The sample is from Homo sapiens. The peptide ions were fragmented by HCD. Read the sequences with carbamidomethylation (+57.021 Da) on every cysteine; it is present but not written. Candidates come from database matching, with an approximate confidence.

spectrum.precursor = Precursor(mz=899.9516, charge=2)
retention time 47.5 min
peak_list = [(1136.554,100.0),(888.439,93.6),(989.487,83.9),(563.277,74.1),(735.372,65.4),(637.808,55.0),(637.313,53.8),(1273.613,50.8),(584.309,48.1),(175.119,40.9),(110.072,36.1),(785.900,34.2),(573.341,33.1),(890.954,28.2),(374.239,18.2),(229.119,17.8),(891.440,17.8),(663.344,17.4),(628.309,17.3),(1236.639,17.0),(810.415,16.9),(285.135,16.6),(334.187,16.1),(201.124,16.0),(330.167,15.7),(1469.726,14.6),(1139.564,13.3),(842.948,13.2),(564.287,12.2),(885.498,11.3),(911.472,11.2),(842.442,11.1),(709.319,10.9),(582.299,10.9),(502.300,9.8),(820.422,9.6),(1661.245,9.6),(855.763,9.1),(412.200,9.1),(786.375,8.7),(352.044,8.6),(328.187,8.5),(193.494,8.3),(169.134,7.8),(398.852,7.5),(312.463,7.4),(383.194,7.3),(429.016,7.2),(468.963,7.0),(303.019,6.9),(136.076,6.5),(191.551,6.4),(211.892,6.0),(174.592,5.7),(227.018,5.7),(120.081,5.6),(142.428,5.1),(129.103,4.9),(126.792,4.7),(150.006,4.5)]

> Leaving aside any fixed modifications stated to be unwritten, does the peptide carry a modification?
No, there is none to report.

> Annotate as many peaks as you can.
  175.119 y1 +R
  563.277 y5
  888.439 y8 +PLD
  989.487 y9 +T
  1136.554 y10 +F
  1273.613 y11 +H
  637.313 y11^2
  1469.726 y13 +PV
  735.372 y13^2
  785.900 y14^2 +T
  842.442 y15^2 +L
  229.119 b2 +DL
  330.167 b3 +T
  663.344 b6 +PVH
  810.415 b7 +F
  911.472 b8 +T
  1236.639 b11 +PLD
  628.309 y11-18^2
  201.124 a2
  890.954 p-18^2
  891.440 p-17^2
  285.135 int. HF
  334.187 int. PVH
  110.072 Imm-H
  120.081 Imm-F
  842.948 y15^2+i

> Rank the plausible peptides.
DLTPVHFTPLDSSVDR
Confidence: secure, 99%